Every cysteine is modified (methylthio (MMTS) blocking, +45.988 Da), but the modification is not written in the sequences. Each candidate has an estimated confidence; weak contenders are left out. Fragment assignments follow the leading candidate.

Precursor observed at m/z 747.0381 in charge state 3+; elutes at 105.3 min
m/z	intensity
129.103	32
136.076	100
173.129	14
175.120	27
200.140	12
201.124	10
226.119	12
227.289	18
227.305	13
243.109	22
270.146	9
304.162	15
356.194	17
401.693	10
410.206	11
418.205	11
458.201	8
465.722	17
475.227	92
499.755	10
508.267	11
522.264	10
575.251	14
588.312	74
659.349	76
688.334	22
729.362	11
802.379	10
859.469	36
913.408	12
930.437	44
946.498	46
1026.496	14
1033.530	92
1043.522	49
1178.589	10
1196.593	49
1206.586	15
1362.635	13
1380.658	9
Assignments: 175.120: y1; 304.162: y2; 418.205: y3; 475.227: y4; 588.312: y5; 659.349: y6; 859.469: y8; 946.498: y9; 1033.530: y10; 1196.593: y11; 200.140: b2; 575.251: b5; 688.334: b6; 802.379: b7; 401.693: b7++; 930.437: b8; 465.722: b8++; 1043.522: b9; 522.264: b9++; 1206.586: b10; 1380.658: b12; 458.201: y4-NH3; 729.362: y7-NH3; 508.267: y10-H2O++; 1178.589: y11-H2O; 913.408: b8-NH3; 1026.496: b9-NH3; 1362.635: b12-H2O; 173.129: internal SI-CO; 201.124: internal SI; 243.109: internal NQ; 356.194: internal LNQ; 136.076: Imm-Y
Peptide: AKEDMLNQLYSSISAIGNER
P(correct): 99%
Mods: none | Elemental formula: C94H155N27O34S | Theoretical neutral mass: 2238.0950 Da | Mass error: -1.1 ppm | Explained intensity: 90% | Stretches of unproven order: A1-K2, E3-M5, I13-S14

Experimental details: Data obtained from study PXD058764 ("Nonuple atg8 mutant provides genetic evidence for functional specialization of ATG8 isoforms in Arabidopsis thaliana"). Sampled organism(s): Arabidopsis thaliana. The sample: strain: Col-0; material: seedlings, 7-day-old; extract: streptavidin pull-down of biotinylated proteins, on-bead trypsin digest. Digestion was done with trypsin. Instrument: Orbitrap Exploris 480 (fragmentation by HCD).